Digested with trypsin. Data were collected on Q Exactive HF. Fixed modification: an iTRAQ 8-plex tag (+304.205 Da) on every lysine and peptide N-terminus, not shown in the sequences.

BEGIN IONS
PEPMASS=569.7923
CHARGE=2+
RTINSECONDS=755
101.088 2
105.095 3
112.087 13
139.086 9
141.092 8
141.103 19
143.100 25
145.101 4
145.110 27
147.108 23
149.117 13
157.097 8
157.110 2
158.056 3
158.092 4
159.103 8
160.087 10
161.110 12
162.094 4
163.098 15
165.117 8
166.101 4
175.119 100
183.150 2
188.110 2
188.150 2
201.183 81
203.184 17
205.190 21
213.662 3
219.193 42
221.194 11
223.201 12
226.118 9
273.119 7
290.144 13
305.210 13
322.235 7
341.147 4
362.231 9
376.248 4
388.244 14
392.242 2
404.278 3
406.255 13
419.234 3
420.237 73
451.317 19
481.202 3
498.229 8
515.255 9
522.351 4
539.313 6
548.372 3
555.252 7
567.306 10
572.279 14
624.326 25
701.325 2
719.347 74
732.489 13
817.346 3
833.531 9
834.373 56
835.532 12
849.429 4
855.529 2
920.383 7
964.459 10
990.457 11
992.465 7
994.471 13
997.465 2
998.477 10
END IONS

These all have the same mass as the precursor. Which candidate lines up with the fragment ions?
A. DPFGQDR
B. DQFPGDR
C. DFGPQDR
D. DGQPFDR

C fits best.

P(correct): 99%
Assignments:
m/z 175.119: y1 +R
m/z 290.144: y2 +D
m/z 515.255: y4 +PQ
m/z 572.279: y5 +G
m/z 719.347: y6 +F
m/z 420.237: b1 +D
m/z 567.306: b2 +F
m/z 624.326: b3 +G
m/z 849.429: b5 +PQ
m/z 964.459: b6 +D
m/z 158.092: y1-NH3
m/z 273.119: y2-NH3
m/z 498.229: y4-NH3
m/z 555.252: y5-NH3
m/z 701.325: y6-H2O
m/z 392.242: a1
m/z 539.313: a2
m/z 112.087: imm. R-NH3
m/z 305.210: cleaved tag